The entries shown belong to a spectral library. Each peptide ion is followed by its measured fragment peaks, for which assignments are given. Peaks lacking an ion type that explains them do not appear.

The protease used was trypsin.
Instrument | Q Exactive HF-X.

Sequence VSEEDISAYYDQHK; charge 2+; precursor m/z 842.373
102.05 | 30% <imm(E)>
110.07 | 36% <imm(H)>
129.10 | 17% <y1-H2O>
136.07 | 37% <imm(Y)>
147.11 | 18% <y1>
159.11 | 19% <a2>
169.10 | 24% <b2-H2O>
187.11 | 19% <b2>
266.16 | 24% <y2-H2O>
284.17 | 44% <y2>
298.14 | 42% <b3-H2O>
346.12 | 26% <internal-SEE>
356.11 | 20% <internal-EED-H2O>
374.12 | 25% <internal-EED>
395.21 | 19% <y3-NH3>
412.23 | 15% <y3>
445.20 | 17% <b4>
461.15 | 50% <internal-SEED>
527.25 | 17% <y4>
560.21 | 15% <b5>
673.31 | 23% <b6>
690.31 | 34% <y5>
853.37 | 41% <y6>
924.41 | 44% <y7>
1011.44 | 100% <y8>
1124.52 | 21% <y9>
1239.55 | 22% <y10>
Confidence: 90%

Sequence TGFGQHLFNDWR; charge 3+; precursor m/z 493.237
101.07 | 4% <imm(Q)>
110.07 | 29% <imm(H)>
120.08 | 72% <imm(F)>
131.08 | 20% <a2>
158.09 | 5% <y1-NH3>
159.08 | 15% <b2>
159.09 | 7% <imm(W)>
175.12 | 17% <y1>
177.10 | 15% <internal-GF-CO>
205.10 | 8% <internal-GF>
223.16 | 6% <internal-HL-CO>
251.15 | 9% <internal-HL>
323.14 | 11% <internal-GQH>
344.17 | 3% <y2-NH3>
361.20 | 100% <y2>
436.23 | 4% <internal-GQHL>
549.26 | 5% <y8-H2O^2>
586.78 | 9% <y9^2>
590.26 | 8% <y4>
660.31 | 4% <y10^2>
737.33 | 32% <y5>
850.41 | 27% <y6>
987.47 | 16% <y7>
Confidence: 99%

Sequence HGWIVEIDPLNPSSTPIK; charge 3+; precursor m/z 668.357
102.05 | 10% <imm(E)>
110.07 | 14% <imm(H)>
129.10 | 14% <y1-H2O>
130.09 | 8% <y1-NH3>
147.11 | 19% <y1>
183.15 | 44% <internal-PL-CO>
185.09 | 11% <internal-PS>
195.09 | 16% <b2>
201.12 | 24% <internal-VE-CO>
211.14 | 23% <internal-PL>
229.12 | 20% <internal-VE>
325.19 | 33% <internal-PLN>
357.25 | 44% <y3>
363.15 | 8% <b3-H2O>
365.21 | 22% <y7^2>
381.17 | 31% <b3>
440.21 | 8% <internal-DPLN>
466.25 | 10% <a4>
494.25 | 44% <b4>
527.30 | 11% <y10^2>
593.32 | 48% <b5>
632.36 | 16% <y6>
694.36 | 9% <a6>
722.36 | 63% <b6>
729.41 | 100% <y7>
835.44 | 15% <b7>
843.45 | 53% <y8>
932.46 | 13% <b8-H2O>
950.47 | 73% <b8>
1053.60 | 24% <y10>
Confidence: 99%

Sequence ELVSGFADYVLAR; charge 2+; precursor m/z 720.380
102.06 | 6% <a1>
120.08 | 21% <imm(F)>
136.07 | 6% <imm(Y)>
159.11 | 7% <internal-VS-CO>
175.12 | 18% <y1>
177.10 | 4% <internal-GF-CO>
185.13 | 2% <internal-LA>
185.16 | 4% <internal-LV-CO>
187.11 | 11% <internal-VS>
205.10 | 2% <internal-GF>
213.16 | 2% <internal-LV>
215.14 | 86% <a2>
225.12 | 15% <b2-H2O>
243.13 | 75% <b2>
246.16 | 9% <y2>
292.13 | 4% <internal-SGF>
324.19 | 11% <b3-H2O>
334.14 | 2% <internal-FAD>
342.20 | 7% <b3>
359.24 | 10% <y3>
411.22 | 4% <b4-H2O>
458.31 | 7% <y4>
468.25 | 3% <b5-H2O>
621.37 | 41% <y5>
736.39 | 23% <y6>
807.43 | 44% <y7>
954.50 | 19% <y8>
1011.52 | 52% <y9>
1080.54 | 5% <y10-H2O>
1098.55 | 100% <y10>
1197.62 | 26% <y11>
Confidence: 99%

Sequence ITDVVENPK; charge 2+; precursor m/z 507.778
102.05 | 17% <imm(E)>
129.10 | 94% <y1-H2O>
130.09 | 20% <y1-NH3>
147.11 | 33% <y1>
187.14 | 91% <a2>
197.13 | 18% <b2-H2O>
215.14 | 47% <b2>
244.16 | 67% <y2>
312.15 | 15% <b3-H2O>
314.17 | 20% <internal-DVV>
316.15 | 16% <internal-TDV>
330.17 | 18% <b3>
341.18 | 16% <y3-NH3>
358.21 | 32% <y3>
487.25 | 30% <y4>
586.32 | 74% <y5>
685.38 | 43% <y6>
800.41 | 100% <y7>
901.46 | 81% <y8>
Confidence: 99%

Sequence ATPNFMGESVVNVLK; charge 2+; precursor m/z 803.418
120.08 | 9% <imm(F)>
129.10 | 12% <y1-H2O>
130.09 | 6% <y1-NH3>
145.10 | 10% <a2>
147.11 | 19% <y1>
173.09 | 9% <b2>
184.11 | 14% <internal-PN-CO>
186.12 | 3% <internal-VN-CO>
212.10 | 100% <internal-PN>
214.12 | 10% <internal-VN>
234.12 | 5% <internal-NF-CO>
242.19 | 4% <y2-H2O>
260.20 | 22% <y2>
262.12 | 5% <internal-NF>
313.19 | 5% <internal-VVN>
359.17 | 67% <internal-PNF>
359.26 | 7% <y3>
393.16 | 3% <internal-NFM>
456.28 | 4% <y4-NH3>
473.31 | 21% <y4>
490.21 | 6% <internal-PNFM>
572.38 | 16% <y5>
671.44 | 6% <y6>
676.27 | 7% <internal-PNFMGE>
708.86 | 5% <y13-NH3^2>
717.38 | 17% <y13^2>
717.88 | 18% <y13^2 isotope>
758.47 | 23% <y7>
794.40 | 3% <precursor-H2O^2>
887.51 | 10% <y8>
927.51 | 3% <y9-NH3>
944.54 | 68% <y9>
1075.58 | 43% <y10>
1222.65 | 28% <y11>
1336.69 | 12% <y12>
1433.73 | 6% <y13>
Confidence: 99%